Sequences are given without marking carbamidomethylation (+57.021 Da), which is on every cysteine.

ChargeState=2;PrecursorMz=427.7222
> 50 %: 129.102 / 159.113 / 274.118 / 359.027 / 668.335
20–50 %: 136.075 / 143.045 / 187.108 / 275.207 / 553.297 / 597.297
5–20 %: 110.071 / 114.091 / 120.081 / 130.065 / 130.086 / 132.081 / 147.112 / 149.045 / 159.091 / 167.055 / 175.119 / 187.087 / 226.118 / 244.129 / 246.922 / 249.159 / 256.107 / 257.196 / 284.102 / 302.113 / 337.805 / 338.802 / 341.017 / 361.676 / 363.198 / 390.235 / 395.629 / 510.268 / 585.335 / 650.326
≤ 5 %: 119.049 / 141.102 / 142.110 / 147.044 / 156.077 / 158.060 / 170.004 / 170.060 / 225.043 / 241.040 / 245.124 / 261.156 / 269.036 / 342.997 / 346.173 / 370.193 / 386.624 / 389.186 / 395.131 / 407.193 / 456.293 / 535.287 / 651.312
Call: SVASFTSR (confidence 0.99)
Modified residues: none
Molecular formula: C36H59N11O13
Precursor mass error: +0.5 ppm
Intensity explained: 30%
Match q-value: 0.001
Observed mass: 853.430 Da
What each peak is:
| m/z | ion |
|---|---|
| 120.081 | imm. F |
| 159.113 | a2 |
| 175.119 | y1 |
| 187.108 | b2 |
| 245.124 | y2-NH3 |
| 346.173 | y3-NH3 |
| 363.198 | y3 |
| 407.193 | int(ASFT) |
| 510.268 | y4 |
| 597.297 | y5 |
| 650.326 | y6-H2O |
| 651.312 | y6-NH3 |
| 668.335 | y6 |

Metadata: The enzyme used for digestion was trypsin. Tandem mass spectra were obtained on Q Exactive by means of HCD fragmentation.